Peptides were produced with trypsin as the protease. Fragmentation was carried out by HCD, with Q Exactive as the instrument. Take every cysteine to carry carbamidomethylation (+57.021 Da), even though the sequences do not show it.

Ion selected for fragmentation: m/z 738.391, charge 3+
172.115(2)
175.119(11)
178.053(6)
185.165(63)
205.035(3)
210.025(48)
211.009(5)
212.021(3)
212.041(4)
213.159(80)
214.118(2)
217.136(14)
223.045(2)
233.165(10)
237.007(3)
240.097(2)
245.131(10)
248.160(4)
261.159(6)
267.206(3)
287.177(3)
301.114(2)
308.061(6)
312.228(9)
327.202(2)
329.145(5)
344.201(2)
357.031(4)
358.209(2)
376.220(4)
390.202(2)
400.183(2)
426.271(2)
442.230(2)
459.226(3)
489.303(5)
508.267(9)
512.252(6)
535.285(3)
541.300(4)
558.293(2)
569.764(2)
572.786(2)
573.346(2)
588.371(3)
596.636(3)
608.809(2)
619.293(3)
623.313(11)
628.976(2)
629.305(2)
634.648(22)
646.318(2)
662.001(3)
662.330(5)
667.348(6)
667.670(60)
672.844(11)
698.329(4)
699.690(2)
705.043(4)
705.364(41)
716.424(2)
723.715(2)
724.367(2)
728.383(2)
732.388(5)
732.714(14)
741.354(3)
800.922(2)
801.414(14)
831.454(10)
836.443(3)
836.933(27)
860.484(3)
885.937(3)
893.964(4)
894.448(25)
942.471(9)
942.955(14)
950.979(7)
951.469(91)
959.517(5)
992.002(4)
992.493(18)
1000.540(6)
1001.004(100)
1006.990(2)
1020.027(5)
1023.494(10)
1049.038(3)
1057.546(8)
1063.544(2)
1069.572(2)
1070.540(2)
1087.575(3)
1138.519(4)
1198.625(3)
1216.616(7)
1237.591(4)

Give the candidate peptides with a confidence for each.
VLVNDAQ(+0.98)KVTEGQQERLER
Conf.: 0.98

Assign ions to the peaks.
- y1 +R, 175.12
- y4 +RLE, 573.35
- y4^2, 287.18
- y8^2, 508.27
- y9^2 +E, 572.79
- y10^2 +T, 623.31
- y11^2 +V, 672.84
- y13^2 +Q(+0.98)K, 801.41
- y14^2 +A, 836.93
- y15^2 +D, 894.45
- y16^2 +N, 951.47
- y16^3, 634.65
- y17^2 +V, 1001.00
- y17^3, 667.67
- y18^2 +L, 1057.55
- y18^3, 705.36
- b2 +VL, 213.16
- b3 +V, 312.23
- b4 +N, 426.27
- b5 +D, 541.30
- b11, 1198.63
- b18^2, 1020.03
- y12-NH3^2, 728.38
- y15-NH3^2, 885.94
- y16-H2O^2, 942.47
- y16-NH3^2, 942.96
- y17-H2O^2, 992.00
- y17-NH3^2, 992.49
- y18-NH3^2, 1049.04
- a2, 185.17
- parent-H2O^3, 732.39
- parent-NH3^3, 732.71
- VN internal, 214.12
- NDA internal, 301.11
- LVN internal, 327.20
- VND internal, 329.15
- VNDA internal, 400.18
- LVND internal, 442.23